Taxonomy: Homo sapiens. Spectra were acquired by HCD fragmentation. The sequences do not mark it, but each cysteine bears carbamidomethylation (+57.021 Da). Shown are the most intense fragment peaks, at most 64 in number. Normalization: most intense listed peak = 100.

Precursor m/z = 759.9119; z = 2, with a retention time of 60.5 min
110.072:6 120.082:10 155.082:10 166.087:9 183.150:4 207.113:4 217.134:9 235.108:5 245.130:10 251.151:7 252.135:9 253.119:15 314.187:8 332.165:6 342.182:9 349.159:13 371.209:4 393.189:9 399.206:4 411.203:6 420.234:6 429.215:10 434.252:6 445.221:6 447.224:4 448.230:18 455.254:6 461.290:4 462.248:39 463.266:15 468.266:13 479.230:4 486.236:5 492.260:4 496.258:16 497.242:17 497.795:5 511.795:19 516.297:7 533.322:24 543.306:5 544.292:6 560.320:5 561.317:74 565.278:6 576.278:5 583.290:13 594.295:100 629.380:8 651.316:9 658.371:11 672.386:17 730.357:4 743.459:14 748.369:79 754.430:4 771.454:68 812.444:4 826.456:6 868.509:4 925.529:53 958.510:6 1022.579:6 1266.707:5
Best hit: VPNHLPLPGPPFSF
Est. probability: 0.99
Modifications: none
Explained intensity: 86%
Cleavages seen: 10 of 13
From protein: KN motif and ankyrin repeat domain-containing protein 4 (KANK4, Q5T7N3)
Protein positions: 241-254
Protein's organism: Homo sapiens
Neutral mass: 1517.809 Da
Stretches of unproven order: V1-H4
What each peak is: [(594.295, "y5+"), (748.369, "y7+"), (561.317, "b5+"), (771.454, "b7+"), (925.529, "b9+"), (462.248, "int. PNHL"), (533.322, "a5+"), (511.795, "b10++"), (448.230, "b4+"), (497.242, "y4+"), (672.386, "int. PNHLPL"), (496.258, "int. PGPPF"), (463.266, "b9++"), (253.119, "y2+"), (743.459, "a7+"), (583.290, "int. PGPPFS"), (658.371, "b6+"), (155.082, "int. PG"), (429.215, "int. PPFS"), (120.082, "imm F"), (245.130, "int. PF"), (166.087, "y1+"), (342.182, "int. PPF"), (252.135, "int. PGP"), (217.134, "int. PF-CO"), (651.316, "y6+"), (251.151, "int. HL"), (958.510, "y9+"), (420.234, "a4+"), (332.165, "int. PFS"), (110.072, "imm H"), (1022.579, "b10+"), (544.292, "b5-NH3+"), (576.278, "y5-H2O+"), (560.320, "b11++"), (1266.707, "b12+"), (235.108, "y2-H2O+"), (543.306, "b5-H2O+"), (730.357, "y7-H2O+"), (754.430, "b7-NH3+"), (868.509, "b8+"), (399.206, "int. GPPF"), (479.230, "y4-H2O+"), (461.290, "int. HLPL")]